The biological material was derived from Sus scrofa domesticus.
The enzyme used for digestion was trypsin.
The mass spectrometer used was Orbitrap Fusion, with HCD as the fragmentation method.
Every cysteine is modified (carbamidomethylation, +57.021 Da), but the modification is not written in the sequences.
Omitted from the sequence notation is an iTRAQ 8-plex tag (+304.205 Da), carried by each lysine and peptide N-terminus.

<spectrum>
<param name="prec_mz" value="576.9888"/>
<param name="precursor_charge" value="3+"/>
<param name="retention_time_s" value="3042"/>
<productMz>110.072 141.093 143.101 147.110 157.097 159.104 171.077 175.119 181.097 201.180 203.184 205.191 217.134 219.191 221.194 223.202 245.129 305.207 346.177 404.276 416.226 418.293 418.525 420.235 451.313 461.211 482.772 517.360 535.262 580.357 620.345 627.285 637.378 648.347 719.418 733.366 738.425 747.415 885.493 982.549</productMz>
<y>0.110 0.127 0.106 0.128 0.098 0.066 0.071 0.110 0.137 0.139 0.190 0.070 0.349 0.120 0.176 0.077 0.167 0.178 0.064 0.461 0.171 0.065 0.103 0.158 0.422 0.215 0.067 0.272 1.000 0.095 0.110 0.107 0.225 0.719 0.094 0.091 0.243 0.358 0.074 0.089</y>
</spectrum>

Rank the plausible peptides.
1. DDLVPFTGEK (confidence 0.99)

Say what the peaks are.
217.134 = internal-PF-28 | 245.129 = internal-PF | 420.235 = b1 | 451.313 = y1 | 482.772 = y6-18(2+) | 535.262 = b2 | 580.357 = y2 | 637.378 = y3 | 648.347 = b3 | 719.418 = a4 | 738.425 = y4 | 747.415 = b4 | 885.493 = y5 | 982.549 = y6

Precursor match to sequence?
Theoretical m/z = 576.9925, thus error = -6.3 ppm.

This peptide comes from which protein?
Tropomodulin 4 (TMOD4, A0A286ZL64), residues 83 to 92.

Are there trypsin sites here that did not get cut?
Count: 0.